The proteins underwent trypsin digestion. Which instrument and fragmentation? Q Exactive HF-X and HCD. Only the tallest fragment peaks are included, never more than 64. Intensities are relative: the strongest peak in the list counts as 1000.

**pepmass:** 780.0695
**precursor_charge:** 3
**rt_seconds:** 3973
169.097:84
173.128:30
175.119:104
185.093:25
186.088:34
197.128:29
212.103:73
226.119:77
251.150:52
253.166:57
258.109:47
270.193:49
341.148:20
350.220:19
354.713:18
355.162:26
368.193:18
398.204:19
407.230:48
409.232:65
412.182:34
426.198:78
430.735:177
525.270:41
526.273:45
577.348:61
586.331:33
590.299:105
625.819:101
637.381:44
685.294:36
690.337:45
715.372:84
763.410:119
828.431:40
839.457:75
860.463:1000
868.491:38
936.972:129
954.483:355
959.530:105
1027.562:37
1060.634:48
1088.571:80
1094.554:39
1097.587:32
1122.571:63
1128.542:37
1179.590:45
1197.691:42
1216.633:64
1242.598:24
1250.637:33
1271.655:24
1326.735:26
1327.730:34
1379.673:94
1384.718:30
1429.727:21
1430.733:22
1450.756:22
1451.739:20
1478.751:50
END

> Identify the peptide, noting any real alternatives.
LRPAAQAMDPAGAEVPGEAFLAR
Confidence: very strong

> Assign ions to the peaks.
* 169.097 = int(PA)
* 175.119 = y1
* 197.128 = int(VP)
* 226.119 = int(PAG)
* 253.166 = b2-NH3
* 258.109 = int(GAE)
* 270.193 = b2
* 341.148 = int(DPAG)
* 350.220 = b3-NH3
* 354.713 = b7++
* 355.162 = int(PGEA)
* 368.193 = int(PAAQ)
* 426.198 = int(PAGAE)
* 430.735 = y8++
* 525.270 = int(PAGAEV)
* 526.273 = b10++
* 577.348 = y5
* 590.299 = b12++
* 625.819 = b13++
* 637.381 = b6
* 690.337 = b14++
* 763.410 = y7
* 839.457 = b8
* 860.463 = y8
* 954.483 = b9
* 959.530 = y9
* 1088.571 = y10
* 1122.571 = b11
* 1179.590 = b12
* 1216.633 = y12
* 1250.637 = b13
* 1379.673 = b14
* 1384.718 = y14
* 1450.756 = a15
* 1478.751 = b15
Probably mixed in: GGPAEGQLQENDRVAMVNGVSMDNVEHAFAVQQLRK (5+), giving b3 212.103, b5 412.182, y9 1060.634, y10 1197.691, y11 1326.735